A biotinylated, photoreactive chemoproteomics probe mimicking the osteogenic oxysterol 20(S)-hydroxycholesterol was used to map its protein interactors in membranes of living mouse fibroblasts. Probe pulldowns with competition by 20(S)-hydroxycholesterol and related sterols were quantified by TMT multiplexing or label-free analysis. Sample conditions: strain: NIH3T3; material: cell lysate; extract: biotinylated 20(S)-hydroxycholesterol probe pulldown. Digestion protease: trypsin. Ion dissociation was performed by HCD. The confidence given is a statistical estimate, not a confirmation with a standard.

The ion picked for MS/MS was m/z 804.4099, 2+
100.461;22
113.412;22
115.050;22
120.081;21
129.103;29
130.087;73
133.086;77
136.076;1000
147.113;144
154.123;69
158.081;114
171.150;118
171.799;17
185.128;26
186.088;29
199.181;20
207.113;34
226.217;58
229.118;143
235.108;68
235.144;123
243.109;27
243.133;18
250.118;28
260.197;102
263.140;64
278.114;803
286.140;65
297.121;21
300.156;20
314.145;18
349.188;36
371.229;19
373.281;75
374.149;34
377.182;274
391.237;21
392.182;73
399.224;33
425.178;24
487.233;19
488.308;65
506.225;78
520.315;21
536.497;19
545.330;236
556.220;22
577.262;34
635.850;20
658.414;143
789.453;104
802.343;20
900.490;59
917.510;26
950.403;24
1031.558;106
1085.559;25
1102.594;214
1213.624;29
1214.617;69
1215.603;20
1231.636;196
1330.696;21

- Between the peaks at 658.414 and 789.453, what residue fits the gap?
  Observed 131.039, residue mass 131.040, matched to methionine (M).

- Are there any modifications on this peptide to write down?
  Yes, it has carbamylation on the N-terminus.

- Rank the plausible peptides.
  [+43.0058]-AYVEANQMLGDLIK
Confidence: 0.85

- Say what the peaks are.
  m/z 115.050: b1
m/z 129.103: y1-H2O
m/z 130.087: y1-NH3
m/z 136.076: imm(Y)
m/z 147.113: y1
m/z 186.088: int AN
m/z 229.118: int VE
m/z 235.144: int YV-CO
m/z 243.109: int NQ
m/z 250.118: a2
m/z 260.197: y2
m/z 263.140: int YV
m/z 278.114: b2
m/z 286.140: int LGD
m/z 300.156: int VEA
m/z 314.145: int ANQ
m/z 349.188: a3
m/z 373.281: y3
m/z 374.149: int NQM
m/z 377.182: b3
m/z 392.182: int YVE
m/z 399.224: int LGDL
m/z 487.233: int NQML
m/z 488.308: y4
m/z 506.225: b4
m/z 545.330: y5
m/z 577.262: b5
m/z 658.414: y6
m/z 789.453: y7
m/z 802.343: b7-NH3
m/z 900.490: y8-NH3
m/z 917.510: y8
m/z 950.403: b8
m/z 1031.558: y9
m/z 1085.559: y10-NH3
m/z 1102.594: y10
m/z 1213.624: y11-H2O
m/z 1214.617: y11-NH3
m/z 1231.636: y11
m/z 1330.696: y12

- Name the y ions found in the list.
  y1, y2, y3, y4, y5, y6, y7, y8, y9, y10, y11 and y12.